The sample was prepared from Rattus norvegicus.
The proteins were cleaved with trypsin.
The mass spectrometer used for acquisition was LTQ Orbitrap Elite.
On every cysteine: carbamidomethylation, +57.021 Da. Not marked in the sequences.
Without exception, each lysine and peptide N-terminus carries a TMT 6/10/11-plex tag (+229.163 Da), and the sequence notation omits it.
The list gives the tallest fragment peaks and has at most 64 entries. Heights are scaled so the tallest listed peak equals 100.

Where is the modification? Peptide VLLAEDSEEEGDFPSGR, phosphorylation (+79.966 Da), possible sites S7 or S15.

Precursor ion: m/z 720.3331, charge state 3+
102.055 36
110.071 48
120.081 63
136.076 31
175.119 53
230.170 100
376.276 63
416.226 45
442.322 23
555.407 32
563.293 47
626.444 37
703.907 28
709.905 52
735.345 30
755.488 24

The site of modification is S7; the peptide is VLLAEDS[Phospho]EEEGDFPSGR. Take y4 at 416.226, y5 at 563.293 and y7 at 735.345: this evidence fits S7 and not S15.

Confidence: 99%
Peak assignments:
102.055: immonium E
120.081: immonium F
175.119: y1
230.170: intact tag
416.226: y4
442.322: b2
555.407: b3
563.293: y5
626.444: b4
735.345: y7
755.488: b5